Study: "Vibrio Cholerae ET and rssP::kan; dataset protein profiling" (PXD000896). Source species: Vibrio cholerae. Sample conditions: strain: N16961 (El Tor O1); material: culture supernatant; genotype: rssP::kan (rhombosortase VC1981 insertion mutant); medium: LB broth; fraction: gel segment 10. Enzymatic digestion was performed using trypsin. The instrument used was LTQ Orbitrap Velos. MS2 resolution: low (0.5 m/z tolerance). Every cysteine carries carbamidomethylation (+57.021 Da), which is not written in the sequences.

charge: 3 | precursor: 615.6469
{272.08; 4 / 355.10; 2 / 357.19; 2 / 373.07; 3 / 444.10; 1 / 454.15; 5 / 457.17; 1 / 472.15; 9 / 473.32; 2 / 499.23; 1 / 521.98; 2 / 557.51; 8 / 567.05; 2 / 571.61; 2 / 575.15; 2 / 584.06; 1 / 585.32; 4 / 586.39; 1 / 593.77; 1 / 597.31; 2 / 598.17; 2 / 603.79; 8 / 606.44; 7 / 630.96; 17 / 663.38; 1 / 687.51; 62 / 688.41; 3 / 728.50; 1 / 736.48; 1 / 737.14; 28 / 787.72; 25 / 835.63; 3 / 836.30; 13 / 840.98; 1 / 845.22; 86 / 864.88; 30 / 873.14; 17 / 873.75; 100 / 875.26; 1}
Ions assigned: b3 (272.08) | b4 (373.07) | b5-H2O (454.15) | b5 (472.15) | b5 isotope (473.32) | b6 (585.32) | b6 isotope (586.39) | y5 (606.44) | y11++ (630.96) | y12++ (687.51) | y13++ (737.14) | y14++ (787.72) | y15-H2O++ or y15-NH3++ (836.30) | y15++ (845.22) | y16++ (873.75)
ID: VGDTVIFAESYGTKTEK (confident, 99%)
Elemental formula: C82H129N19O29
Calculated monoisotopic mass: 1843.9204 Da
Share of listed intensity explained: 79%
Backbone bonds with an ion: 7 of 16
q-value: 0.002
Protein: Co-chaperonin GroES 1 (groES1, Q9KNR6)
Location: 61-77
Measured neutral mass: 1843.919 Da
Order taken from the database: F7-G12, T13-K17